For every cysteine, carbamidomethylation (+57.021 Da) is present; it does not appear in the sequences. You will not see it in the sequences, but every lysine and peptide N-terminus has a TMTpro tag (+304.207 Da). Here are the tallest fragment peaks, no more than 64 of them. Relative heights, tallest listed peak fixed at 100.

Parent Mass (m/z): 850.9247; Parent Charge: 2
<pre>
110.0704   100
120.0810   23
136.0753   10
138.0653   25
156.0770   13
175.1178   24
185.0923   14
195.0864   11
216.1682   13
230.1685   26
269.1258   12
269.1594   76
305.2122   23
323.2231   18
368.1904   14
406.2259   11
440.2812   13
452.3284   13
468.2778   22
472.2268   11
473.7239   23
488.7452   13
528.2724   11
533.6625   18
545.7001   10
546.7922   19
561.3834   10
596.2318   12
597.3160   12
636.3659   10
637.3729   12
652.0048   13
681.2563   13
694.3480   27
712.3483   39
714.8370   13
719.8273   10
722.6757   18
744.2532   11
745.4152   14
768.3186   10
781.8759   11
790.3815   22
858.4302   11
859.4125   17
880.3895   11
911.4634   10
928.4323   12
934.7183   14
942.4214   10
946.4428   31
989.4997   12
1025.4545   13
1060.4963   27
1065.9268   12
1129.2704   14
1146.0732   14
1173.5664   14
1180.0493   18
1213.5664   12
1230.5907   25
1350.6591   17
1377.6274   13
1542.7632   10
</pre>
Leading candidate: YEDFSNLGTTHL
Certainty: 0.99
Modified residues: only the fixed ones
Formula: C70[13C]7H114N16[15N]2O25
Calculated mass: 1699.8378 Da
Mass error: -1.7 ppm
Bond coverage: 9 of 11
From protein: Cytochrome b-c1 complex subunit 2, mitochondrial (UQCRC2, P22695)
Species: Homo sapiens
Specificity: one end was not made by the enzyme
Order not fixed by the main ion series: H11-L12
Annotated peaks:
<pre>
110.0704   100 = Imm-H
120.0810   23 = Imm-F
136.0753   10 = Imm-Y
138.0653   25 = none
156.0770   13 = none
175.1178   24 = none
185.0923   14 = none
195.0864   11 = none
216.1682   13 = none
230.1685   26 = none
269.1258   12 = none
269.1594   76 = y2
305.2122   23 = intact tag
323.2231   18 = none
368.1904   14 = none
406.2259   11 = none
440.2812   13 = a1
452.3284   13 = none
468.2778   22 = b1
472.2268   11 = none
473.7239   23 = none
488.7452   13 = none
528.2724   11 = y5
533.6625   18 = none
545.7001   10 = none
546.7922   19 = none
561.3834   10 = none
596.2318   12 = none
597.3160   12 = b2
636.3659   10 = none
637.3729   12 = none
652.0048   13 = none
681.2563   13 = none
694.3480   27 = none
712.3483   39 = b3
714.8370   13 = none
719.8273   10 = none
722.6757   18 = none
744.2532   11 = none
745.4152   14 = none
768.3186   10 = none
781.8759   11 = none
790.3815   22 = none
858.4302   11 = none
859.4125   17 = b4
880.3895   11 = none
911.4634   10 = none
928.4323   12 = b5-18
934.7183   14 = none
942.4214   10 = none
946.4428   31 = b5
989.4997   12 = y9
1025.4545   13 = none
1060.4963   27 = b6
1065.9268   12 = none
1129.2704   14 = none
1146.0732   14 = none
1173.5664   14 = b7
1180.0493   18 = none
1213.5664   12 = b8-17
1230.5907   25 = b8
1350.6591   17 = none
1377.6274   13 = none
1542.7632   10 = none
</pre>

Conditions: Organism of origin: Homo sapiens. The protein sample was treated with trypsin for digestion. Fragmentation: HCD; instrument: Orbitrap Astral.